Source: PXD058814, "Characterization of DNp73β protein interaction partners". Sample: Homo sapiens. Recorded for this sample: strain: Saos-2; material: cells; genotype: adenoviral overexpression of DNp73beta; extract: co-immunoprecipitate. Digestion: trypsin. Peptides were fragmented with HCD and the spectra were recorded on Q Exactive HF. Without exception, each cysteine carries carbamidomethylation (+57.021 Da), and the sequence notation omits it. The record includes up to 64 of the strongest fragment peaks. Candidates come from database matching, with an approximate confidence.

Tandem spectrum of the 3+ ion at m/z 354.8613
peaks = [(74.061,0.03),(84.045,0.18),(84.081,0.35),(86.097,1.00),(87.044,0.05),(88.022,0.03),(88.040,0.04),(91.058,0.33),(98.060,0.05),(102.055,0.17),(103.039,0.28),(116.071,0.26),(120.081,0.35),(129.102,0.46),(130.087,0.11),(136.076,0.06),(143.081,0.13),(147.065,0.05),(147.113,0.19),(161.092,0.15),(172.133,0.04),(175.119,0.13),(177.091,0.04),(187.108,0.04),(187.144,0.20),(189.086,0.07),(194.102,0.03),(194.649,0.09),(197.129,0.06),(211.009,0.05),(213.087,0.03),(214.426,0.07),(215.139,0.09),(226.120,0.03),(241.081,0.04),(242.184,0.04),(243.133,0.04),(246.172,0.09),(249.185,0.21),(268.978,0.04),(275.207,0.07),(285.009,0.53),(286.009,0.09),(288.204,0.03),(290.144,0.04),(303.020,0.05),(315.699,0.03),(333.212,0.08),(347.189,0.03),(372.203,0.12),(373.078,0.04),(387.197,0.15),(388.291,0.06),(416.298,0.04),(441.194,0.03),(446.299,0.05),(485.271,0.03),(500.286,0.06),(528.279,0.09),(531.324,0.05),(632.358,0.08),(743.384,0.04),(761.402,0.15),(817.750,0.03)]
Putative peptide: STIEEDLKK
Estimated probability: 99%
Modified residues: none | Mass error: +1.5 ppm | Explained intensity: 44% | Bond coverage: 6 of 8 | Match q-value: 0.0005 | From protein: Signal-induced proliferation-associated 1-like protein 1 (SIPA1L1, O43166) | Protein's organism: Homo sapiens | Measured neutral mass: 1061.562 Da
Ions assigned:
86.10: immonium L/I
129.10: y1-H2O
84.08: immonium K-NH3
147.11: y1
84.05: immonium E-H2O
102.06: immonium E
761.40: y6
161.09: a2
372.20: y6-H2O++
130.09: y1-NH3
194.65: y3++
632.36: y5
189.09: b2
275.21: y2
388.29: y3
743.38: y6-H2O
88.04: immonium D
74.06: y1++